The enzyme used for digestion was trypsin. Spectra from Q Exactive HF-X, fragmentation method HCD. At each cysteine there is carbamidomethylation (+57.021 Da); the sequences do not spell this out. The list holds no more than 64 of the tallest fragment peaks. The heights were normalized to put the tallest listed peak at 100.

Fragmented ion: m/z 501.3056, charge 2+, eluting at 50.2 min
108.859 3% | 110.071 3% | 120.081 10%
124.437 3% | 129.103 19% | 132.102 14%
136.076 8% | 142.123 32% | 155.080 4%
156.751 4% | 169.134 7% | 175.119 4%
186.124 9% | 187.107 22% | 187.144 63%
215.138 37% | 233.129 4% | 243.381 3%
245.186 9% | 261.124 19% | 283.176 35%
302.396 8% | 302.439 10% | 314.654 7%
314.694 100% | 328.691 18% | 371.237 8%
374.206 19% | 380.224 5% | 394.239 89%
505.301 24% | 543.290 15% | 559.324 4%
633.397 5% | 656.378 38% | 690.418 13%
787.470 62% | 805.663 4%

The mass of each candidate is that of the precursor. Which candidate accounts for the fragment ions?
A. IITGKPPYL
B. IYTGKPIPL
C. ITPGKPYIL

Result: C, ITPGKPYIL. Series b and y, matched ions: 1 for A, 1 for B and 8 for C.

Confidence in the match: 0.99
Ions assigned: 132.102 y1; 245.186 y2; 505.301 y4; 633.397 y5; 690.418 y6; 787.470 y7; 394.239 y7++; 215.138 b2; 187.144 a2; 155.080 internal PG; 186.124 internal GK; 233.129 internal PY-CO; 261.124 internal PY; 283.176 internal PGK; 374.206 internal PYI; 543.290 internal PGKPY; 656.378 internal PGKPYI; 136.076 imm. Y